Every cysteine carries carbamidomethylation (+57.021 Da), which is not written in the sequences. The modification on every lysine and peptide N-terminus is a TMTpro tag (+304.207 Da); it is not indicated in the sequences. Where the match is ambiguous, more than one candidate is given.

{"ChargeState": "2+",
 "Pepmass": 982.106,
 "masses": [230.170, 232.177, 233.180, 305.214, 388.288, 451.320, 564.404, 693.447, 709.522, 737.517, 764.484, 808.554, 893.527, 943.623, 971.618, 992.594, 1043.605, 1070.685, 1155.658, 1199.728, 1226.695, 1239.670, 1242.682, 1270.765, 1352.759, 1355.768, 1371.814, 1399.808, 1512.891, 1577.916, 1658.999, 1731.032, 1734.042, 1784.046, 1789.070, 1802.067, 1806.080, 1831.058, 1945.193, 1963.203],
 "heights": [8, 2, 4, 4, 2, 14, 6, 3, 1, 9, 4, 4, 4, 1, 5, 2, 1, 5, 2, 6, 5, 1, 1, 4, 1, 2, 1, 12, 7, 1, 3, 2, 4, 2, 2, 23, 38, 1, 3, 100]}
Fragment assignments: 451.32 = y1 +K | 564.40 = y2 +I | 693.45 = y3 +E | 764.48 = y4 +A | 893.53 = y5 +E | 992.59 = y6 +V | 1155.66 = y7 +Y | 1226.70 = y8 +A | 737.52 = b1 +K | 808.55 = b2 +A | 971.62 = b3 +Y | 1070.69 = b4 +V | 1199.73 = b5 +E | 1270.77 = b6 +A | 1399.81 = b7 +E | 1512.89 = b8 +I | 709.52 = a1 | 943.62 = a3 | 1371.81 = a7 | 1963.20 = prec | 305.21 = intact tag
Putative peptide: KAYVEAEIK (prob. 0.99)
Molecular formula: C72[13C]21H154N14[15N]6O24
Theoretical neutral mass: 1962.1971 Da
Cleavages seen: 8 of 8
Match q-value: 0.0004
Organism: Python bivittatus
Neutral mass: 1962.197 Da
Residues whose order the peaks leave open: none

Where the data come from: The sample comes from Python bivittatus. Recorded for this sample: material: heart ventricle tissue; mixed: pooled feeding timepoints (TMT multiplex). The peptides result from digestion with trypsin. Analysis was carried out on Q Exactive HF-X. Multiply charged fragments may be listed at their singly charged m/z, since the data were charge-deconvoluted.